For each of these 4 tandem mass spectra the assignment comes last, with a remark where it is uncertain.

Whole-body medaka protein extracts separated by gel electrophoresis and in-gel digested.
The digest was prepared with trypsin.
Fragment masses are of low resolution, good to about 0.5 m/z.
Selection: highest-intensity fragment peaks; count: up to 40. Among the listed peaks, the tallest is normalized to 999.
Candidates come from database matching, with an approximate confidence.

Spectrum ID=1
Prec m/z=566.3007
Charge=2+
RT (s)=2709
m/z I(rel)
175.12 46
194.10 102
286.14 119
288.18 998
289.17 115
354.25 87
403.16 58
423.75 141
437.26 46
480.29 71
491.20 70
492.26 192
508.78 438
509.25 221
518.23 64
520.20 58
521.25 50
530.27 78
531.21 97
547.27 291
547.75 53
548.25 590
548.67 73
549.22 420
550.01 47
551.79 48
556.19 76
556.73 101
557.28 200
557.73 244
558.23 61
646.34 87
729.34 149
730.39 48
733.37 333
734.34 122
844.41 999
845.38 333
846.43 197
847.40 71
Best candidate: DGIISKDDLR
Confidence in the match: 0.99
Share of listed intensity explained: 59% | Bond coverage: 9 of 9 | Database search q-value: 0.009 | Observed mass: 1130.587 Da | Order not fixed by the main ion series: none
What each peak is: 175.12 y1, 286.14 b3, 288.18 y2, 403.16 y3, 423.75 y7²⁺, 480.29 y8²⁺, 508.78 y9²⁺, 518.23 y4, 557.28 precursor-H2O²⁺, 646.34 y5, 729.34 b7, 730.39 b7 M+1, 733.37 y6, 734.34 y6 M+1, 844.41 b8, 845.38 b8 M+1, 846.43 y7, 847.40 y7 M+1

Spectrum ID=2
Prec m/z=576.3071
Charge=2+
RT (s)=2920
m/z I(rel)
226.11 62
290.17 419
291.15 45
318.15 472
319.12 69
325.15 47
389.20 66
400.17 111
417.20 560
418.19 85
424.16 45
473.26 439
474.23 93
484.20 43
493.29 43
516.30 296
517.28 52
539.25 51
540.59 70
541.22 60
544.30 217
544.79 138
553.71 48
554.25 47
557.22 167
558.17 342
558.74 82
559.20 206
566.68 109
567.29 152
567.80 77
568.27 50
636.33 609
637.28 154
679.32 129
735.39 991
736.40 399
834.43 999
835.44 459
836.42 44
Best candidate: GM[Oxidation]LVVYPQTK
Confidence in the match: 0.99
Share of listed intensity explained: 76% | Bond coverage: 4 of 9 | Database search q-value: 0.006 | Observed mass: 1150.600 Da | Order not fixed by the main ion series: G1-L3, P7-K10
What each peak is: 290.17 a3, 318.15 b3, 389.20 a4, 400.17 b4-NH3, 417.20 b4, 418.19 b4 M+1, 473.26 y4, 474.23 y4 M+1, 516.30 b5, 517.28 b5 M+1, 567.29 precursor-H2O²⁺, 636.33 y5, 637.28 y5 M+1, 679.32 b6, 735.39 y6, 736.40 y6 M+1, 834.43 y7, 835.44 y7 M+1

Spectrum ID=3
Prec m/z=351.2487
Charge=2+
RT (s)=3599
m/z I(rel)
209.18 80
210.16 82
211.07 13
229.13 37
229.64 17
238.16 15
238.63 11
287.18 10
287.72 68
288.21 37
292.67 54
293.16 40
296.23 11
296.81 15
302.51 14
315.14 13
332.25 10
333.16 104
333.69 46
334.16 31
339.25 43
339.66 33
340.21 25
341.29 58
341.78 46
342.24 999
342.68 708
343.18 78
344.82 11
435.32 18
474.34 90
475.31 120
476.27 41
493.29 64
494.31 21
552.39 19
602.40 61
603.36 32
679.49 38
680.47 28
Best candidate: none found
Observed mass: 700.483 Da

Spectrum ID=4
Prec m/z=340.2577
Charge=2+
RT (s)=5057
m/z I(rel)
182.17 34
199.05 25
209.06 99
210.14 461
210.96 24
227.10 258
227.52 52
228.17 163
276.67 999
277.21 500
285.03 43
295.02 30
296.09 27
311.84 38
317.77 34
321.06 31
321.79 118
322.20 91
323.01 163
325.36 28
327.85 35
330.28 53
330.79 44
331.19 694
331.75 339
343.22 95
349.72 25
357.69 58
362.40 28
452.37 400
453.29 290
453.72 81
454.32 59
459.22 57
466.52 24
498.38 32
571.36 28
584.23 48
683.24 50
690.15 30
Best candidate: unassigned
Observed mass: 678.501 Da